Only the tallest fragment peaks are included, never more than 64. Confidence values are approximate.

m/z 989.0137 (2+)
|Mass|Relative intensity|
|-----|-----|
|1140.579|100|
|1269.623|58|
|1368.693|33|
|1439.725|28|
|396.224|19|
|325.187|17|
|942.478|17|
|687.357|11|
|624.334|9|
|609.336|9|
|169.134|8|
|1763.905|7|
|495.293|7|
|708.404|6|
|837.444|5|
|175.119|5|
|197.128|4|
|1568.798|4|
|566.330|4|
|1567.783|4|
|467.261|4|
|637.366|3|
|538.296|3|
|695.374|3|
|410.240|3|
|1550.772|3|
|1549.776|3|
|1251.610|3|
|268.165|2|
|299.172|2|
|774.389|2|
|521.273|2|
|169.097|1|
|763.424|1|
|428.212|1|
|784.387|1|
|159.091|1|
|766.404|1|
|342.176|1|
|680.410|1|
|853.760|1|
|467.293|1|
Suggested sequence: AAAPVQAVEPTPASPWTQR
Confidence: secure
PTMs: none | Molecular formula: C88H137N25O27 | Calculated mass: 1976.0116 Da | Error: +0.6 ppm | Matched intensity: 95% | Cleavages seen: 10 of 18
Peak assignments:
imm. W: 159.091
internal AP: 169.097
internal PV-CO: 169.134
y1: 175.119
internal PV: 197.128
internal APV: 268.165
internal VQA: 299.172
internal PVQ: 325.187
internal APVQ: 396.224
b5: 410.240
internal QAVE: 428.212
internal PVQAV: 495.293
b6-NH3: 521.273
b6: 538.296
b7: 609.336
internal PVQAVE: 624.334
a8: 680.410
y5: 687.357
b8: 708.404
y6: 774.389
b9: 837.444
y8: 942.478
y10: 1140.579
y11-H2O: 1251.610
y11: 1269.623
y12: 1368.693
y13: 1439.725
y14-H2O: 1549.776
y14-NH3: 1550.772
y14: 1567.783
y14 iso1: 1568.798
y16: 1763.905

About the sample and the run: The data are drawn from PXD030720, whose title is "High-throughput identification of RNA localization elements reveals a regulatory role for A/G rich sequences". Sampled organism(s): Mus musculus. The sample: material: RNA pull-down eluate from differentiated neuronal cell lysate; extract: desthiobiotinylated RNA affinity purification. The peptides come from proteins digested with trypsin. MS used: Q Exactive HF. The software merged each recognised isotope cluster into one peak at charge 1.